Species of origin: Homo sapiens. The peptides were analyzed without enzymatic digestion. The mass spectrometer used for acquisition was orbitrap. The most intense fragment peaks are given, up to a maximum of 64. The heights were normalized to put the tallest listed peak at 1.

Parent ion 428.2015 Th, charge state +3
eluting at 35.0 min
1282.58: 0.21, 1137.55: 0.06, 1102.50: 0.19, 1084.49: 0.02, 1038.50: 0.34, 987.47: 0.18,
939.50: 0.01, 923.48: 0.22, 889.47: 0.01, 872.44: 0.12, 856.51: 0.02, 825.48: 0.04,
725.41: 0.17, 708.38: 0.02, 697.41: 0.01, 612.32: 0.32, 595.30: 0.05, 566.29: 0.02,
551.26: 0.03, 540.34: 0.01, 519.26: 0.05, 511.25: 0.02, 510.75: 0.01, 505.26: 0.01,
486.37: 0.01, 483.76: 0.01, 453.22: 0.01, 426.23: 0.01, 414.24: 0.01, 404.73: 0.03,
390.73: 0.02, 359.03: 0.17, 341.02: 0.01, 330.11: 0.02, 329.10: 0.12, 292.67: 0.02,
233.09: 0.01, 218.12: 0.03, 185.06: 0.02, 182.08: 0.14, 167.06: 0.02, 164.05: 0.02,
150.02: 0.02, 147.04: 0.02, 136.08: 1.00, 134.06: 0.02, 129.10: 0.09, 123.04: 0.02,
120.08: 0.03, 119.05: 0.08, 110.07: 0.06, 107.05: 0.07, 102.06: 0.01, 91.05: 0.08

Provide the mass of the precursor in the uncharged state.
Evaluating 3 × (m/z − 1.00728) gives 1281.583 Da.

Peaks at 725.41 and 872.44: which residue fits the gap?
A residue mass of 147.04, that of methionine (M) with oxidation, matches the observed gap of 147.03.

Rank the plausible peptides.
RSRPDLM(ox)DNY
Confidence: 99%
Other candidates: none

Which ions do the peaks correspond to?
{"182.08": "y1", "612.32": "b5", "725.41": "b6", "872.44": "b7", "987.47": "b8", "551.26": "b9++", "595.30": "b5-NH3", "708.38": "b6-NH3", "923.48": "b8-CH4SO", "1084.49": "b9-NH3", "697.41": "a6", "1282.58": "precursor", "136.08": "imm. Y"}

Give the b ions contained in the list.
b5, b6, b7, b8 and b9.